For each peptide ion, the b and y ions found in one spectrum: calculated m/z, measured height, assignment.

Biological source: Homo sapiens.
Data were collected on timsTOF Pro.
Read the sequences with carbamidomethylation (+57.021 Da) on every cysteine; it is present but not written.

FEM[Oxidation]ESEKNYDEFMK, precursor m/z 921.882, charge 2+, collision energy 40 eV
425.22 -- 55.6 (y3)
553.20 -- 100.0 (b4)
554.26 -- 66.7 (y4)
769.27 -- 91.4 (b6)
946.40 -- 33.3 (y7)
1290.57 -- 39.5 (y10)

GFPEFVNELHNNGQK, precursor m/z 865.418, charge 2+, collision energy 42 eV
431.19 -- 45.7 (b4)
446.24 -- 86.2 (y4)
560.28 -- 68.9 (y5)
578.26 -- 100.0 (b5)
677.33 -- 87.1 (b6)
697.34 -- 81.9 (y6)
810.42 -- 59.5 (y7)
939.46 -- 61.2 (y8)
1053.51 -- 48.3 (y9)
1152.58 -- 56.1 (y10)
1398.64 -- 62.9 (b12)
1428.69 -- 74.1 (y12)

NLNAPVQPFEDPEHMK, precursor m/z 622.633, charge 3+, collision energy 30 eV
321.16 -- 64.5 (y5++)
342.18 -- 48.0 (b3)
413.21 -- 55.5 (b4)
510.27 -- 36.0 (b5)
544.25 -- 30.5 (y4)
565.25 -- 67.0 (y9++)
609.34 -- 34.0 (b6)
629.28 -- 66.0 (y10++)
641.31 -- 63.5 (y5)
727.34 -- 36.5 (y12++)
737.39 -- 24.5 (b7)
756.33 -- 13.5 (y6)
762.86 -- 75.5 (y13++)
885.38 -- 88.0 (y7)
1032.45 -- 32.0 (y8)
1129.50 -- 100.0 (y9)
1257.56 -- 17.0 (y10)

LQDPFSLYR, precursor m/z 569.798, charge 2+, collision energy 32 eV
242.15 -- 5.8 (b2)
338.18 -- 5.8 (y2)
357.18 -- 7.8 (b3)
451.27 -- 6.2 (y3)
538.30 -- 19.3 (y4)
601.30 -- 6.1 (b5)
685.37 -- 17.3 (y5)
688.33 -- 2.4 (b6)
782.42 -- 100.0 (y6)
897.45 -- 19.6 (y7)
1025.51 -- 12.1 (y8)

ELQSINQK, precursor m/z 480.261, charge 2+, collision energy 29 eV
275.17 -- 63.4 (y2)
389.21 -- 44.7 (y3)
502.30 -- 77.7 (y4)
589.33 -- 100.0 (y5)
717.39 -- 76.8 (y6)

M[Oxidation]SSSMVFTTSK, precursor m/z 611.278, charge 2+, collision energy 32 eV
234.14 -- 72.2 (y2)
235.07 -- 100.0 (b2)
335.19 -- 82.9 (y3)
409.14 -- 38.5 (b4)
436.24 -- 60.9 (y4)
583.31 -- 63.3 (y5)
639.25 -- 43.2 (b6)
682.38 -- 45.0 (y6)
813.42 -- 32.0 (y7)
900.45 -- 29.0 (y8)
987.48 -- 41.4 (y9)
1074.51 -- 16.0 (y10)

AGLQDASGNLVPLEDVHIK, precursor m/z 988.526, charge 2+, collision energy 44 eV
397.26 -- 86.6 (y3)
496.32 -- 47.0 (y4)
556.27 -- 35.6 (b6)
611.35 -- 100.0 (y5)
740.39 -- 61.1 (y6)
814.37 -- 29.5 (b9)
927.45 -- 54.3 (b10)
950.53 -- 87.9 (y8)
1026.52 -- 50.3 (b11)
1049.60 -- 34.9 (y9)
1420.78 -- 24.2 (y13)

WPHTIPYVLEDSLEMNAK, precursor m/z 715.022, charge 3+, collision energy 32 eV
218.15 -- 64.4 (y2)
318.17 -- 56.6 (b5++)
463.23 -- 100.0 (y4)
497.76 -- 79.8 (b8++)
575.28 -- 76.0 (y10++)
592.28 -- 68.2 (y5)
635.33 -- 60.4 (b5)
676.34 -- 44.2 (b11++)
705.36 -- 67.4 (y6)
732.38 -- 48.1 (b6)
754.87 -- 90.7 (y13++)
792.39 -- 40.3 (y7)
895.45 -- 83.7 (b7)
907.42 -- 64.4 (y8)
930.46 -- 66.7 (y16++)
994.51 -- 61.2 (b8)
1036.46 -- 72.9 (y9)
1107.60 -- 55.0 (b9)
1149.55 -- 35.7 (y10)

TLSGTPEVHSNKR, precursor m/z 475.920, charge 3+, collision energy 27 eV
321.18 -- 32.7 (y5++)
370.71 -- 34.2 (y6++)
417.26 -- 19.4 (y3)
435.23 -- 15.7 (y7++)
460.24 -- 16.2 (b5)
483.76 -- 100.0 (y8++)
504.29 -- 56.7 (y4)
534.28 -- 24.6 (y9++)
562.79 -- 31.9 (y10++)
606.31 -- 79.8 (y11++)
626.32 -- 16.5 (b12++)
641.35 -- 58.0 (y5)
662.85 -- 28.7 (y12++)
686.34 -- 19.4 (b7)
740.42 -- 64.8 (y6)
869.46 -- 12.8 (y7)
966.51 -- 31.7 (y8)
1067.56 -- 18.9 (y9)

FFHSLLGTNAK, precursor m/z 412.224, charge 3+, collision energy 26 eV
218.15 -- 45.0 (y2)
332.19 -- 56.0 (y3)
432.20 -- 36.0 (b3)
433.24 -- 43.0 (y4)
490.26 -- 100.0 (y5)
519.24 -- 59.5 (b4)
603.35 -- 83.0 (y6)
632.32 -- 57.5 (b5)
716.43 -- 30.5 (y7)
803.46 -- 45.5 (y8)
903.47 -- 20.0 (b8)

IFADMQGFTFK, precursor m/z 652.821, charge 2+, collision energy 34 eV
261.16 -- 94.6 (b2)
332.20 -- 62.3 (b3)
395.23 -- 96.9 (y3)
542.30 -- 84.6 (y4)
599.32 -- 83.8 (y5)
727.38 -- 46.9 (y6)
858.42 -- 100.0 (y7)
973.44 -- 60.0 (y8)
1044.48 -- 63.1 (y9)
1191.55 -- 19.2 (y10)